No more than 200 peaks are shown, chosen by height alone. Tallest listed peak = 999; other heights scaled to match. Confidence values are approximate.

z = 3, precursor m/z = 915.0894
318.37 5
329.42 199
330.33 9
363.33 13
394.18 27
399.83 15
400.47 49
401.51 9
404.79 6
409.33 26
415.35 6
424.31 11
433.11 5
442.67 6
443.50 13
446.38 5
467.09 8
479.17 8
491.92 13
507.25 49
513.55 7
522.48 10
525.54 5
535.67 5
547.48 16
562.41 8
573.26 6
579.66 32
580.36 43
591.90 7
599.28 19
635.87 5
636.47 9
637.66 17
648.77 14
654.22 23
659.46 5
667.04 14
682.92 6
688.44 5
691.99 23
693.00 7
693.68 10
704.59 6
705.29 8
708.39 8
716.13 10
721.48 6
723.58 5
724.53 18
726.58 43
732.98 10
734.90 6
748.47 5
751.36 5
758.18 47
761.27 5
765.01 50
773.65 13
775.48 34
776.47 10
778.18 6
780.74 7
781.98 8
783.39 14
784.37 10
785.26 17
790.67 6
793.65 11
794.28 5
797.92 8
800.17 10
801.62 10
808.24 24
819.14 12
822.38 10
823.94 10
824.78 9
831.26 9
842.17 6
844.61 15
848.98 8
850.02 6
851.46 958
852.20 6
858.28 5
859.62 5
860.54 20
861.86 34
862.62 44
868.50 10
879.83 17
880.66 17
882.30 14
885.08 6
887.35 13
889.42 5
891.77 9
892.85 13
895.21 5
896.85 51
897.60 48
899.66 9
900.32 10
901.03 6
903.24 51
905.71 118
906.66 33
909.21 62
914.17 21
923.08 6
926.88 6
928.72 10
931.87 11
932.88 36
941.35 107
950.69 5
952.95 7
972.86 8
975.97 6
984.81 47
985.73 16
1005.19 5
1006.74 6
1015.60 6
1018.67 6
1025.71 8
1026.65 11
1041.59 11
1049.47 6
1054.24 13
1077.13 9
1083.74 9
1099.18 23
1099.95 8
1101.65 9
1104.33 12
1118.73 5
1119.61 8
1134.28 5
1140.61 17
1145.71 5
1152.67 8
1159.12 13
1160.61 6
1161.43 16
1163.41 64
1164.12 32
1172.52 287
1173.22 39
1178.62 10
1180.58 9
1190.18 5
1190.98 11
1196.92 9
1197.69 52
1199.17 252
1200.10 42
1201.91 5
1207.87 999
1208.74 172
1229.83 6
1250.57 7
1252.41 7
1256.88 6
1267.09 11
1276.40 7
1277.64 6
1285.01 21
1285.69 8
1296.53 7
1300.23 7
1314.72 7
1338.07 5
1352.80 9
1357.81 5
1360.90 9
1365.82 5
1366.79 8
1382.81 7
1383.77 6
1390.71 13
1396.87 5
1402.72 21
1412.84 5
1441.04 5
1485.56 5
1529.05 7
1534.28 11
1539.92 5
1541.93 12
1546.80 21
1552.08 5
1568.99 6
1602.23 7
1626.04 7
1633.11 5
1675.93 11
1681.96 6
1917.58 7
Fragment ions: y3 329.42; y4 400.47; y8 775.48; b16 2+ 941.35; b20 2+ 1099.18; b21 2+ 1172.52; b22 2+ 1207.87; b22-H2O 2+ 1199.17; prec-H2O 3+ 909.21; y4 isotope 401.51; y8 isotope 776.47
Putative peptide: HWVTLNEPYGYSVN[+0.9840]GYSGGNFAPGR
Match probability: 0.90
Mods: deamidation on N14; Calculated monoisotopic mass: 2742.2463 Da; Error: +0.0 ppm; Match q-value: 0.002; Measured neutral mass: 2742.246 Da; Order not fixed by the main ion series: H1-Y16, G18-N20, P23-R25

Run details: Recorded for this sample: organism: Glycine max. Proteins were subjected to digestion with trypsin. Measured on LTQ Orbitrap. Fragment masses are of low resolution, good to about 0.5 m/z.